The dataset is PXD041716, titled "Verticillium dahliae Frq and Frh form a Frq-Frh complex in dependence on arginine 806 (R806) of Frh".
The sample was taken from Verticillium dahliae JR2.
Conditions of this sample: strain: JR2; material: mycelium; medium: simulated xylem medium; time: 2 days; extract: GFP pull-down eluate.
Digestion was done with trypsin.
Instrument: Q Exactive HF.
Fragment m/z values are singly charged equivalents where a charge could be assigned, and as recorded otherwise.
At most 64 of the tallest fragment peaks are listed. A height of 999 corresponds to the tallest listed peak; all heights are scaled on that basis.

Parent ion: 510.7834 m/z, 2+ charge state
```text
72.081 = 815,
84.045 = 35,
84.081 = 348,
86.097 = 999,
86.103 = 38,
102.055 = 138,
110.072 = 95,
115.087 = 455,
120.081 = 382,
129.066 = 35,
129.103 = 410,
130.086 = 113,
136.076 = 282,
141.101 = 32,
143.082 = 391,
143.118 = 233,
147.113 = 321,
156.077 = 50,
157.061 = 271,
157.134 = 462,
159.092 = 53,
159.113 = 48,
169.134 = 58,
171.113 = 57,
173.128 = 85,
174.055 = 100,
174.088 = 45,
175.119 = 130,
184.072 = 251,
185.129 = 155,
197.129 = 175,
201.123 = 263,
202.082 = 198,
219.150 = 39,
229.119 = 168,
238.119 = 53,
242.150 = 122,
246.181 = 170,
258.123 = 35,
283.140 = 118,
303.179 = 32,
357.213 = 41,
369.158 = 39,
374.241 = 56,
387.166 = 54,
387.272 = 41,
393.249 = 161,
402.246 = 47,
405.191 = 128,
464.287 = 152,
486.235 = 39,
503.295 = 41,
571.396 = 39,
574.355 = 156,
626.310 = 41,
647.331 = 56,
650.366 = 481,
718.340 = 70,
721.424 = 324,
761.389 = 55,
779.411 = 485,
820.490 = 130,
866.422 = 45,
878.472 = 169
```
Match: AAVEWAFVK
Posterior probability: 90%
Runners-up: none close
PTMs: none
Explained intensity: 50%
Bonds covered: 7 of 8
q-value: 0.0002
Neutral mass: 1019.552 Da
Residues whose order the peaks leave open: none
Peaks accounted for:
immonium V 72.081
immonium E-H2O 84.045
immonium K-NH3 84.081
immonium E 102.055
a2 115.087
immonium F 120.081
y1-H2O 129.103
y1-NH3 130.086
b2 143.082
y1 147.113
immonium W 159.092
b3 242.150
y2 246.181
int(EWA-H2O) 369.158
int(EWA) 387.166
y3 393.249
int(WAF) 405.191
y4 464.287
int(AVEW) 486.235
y5 650.366
y6-H2O 761.389
y6 779.411
y7 878.472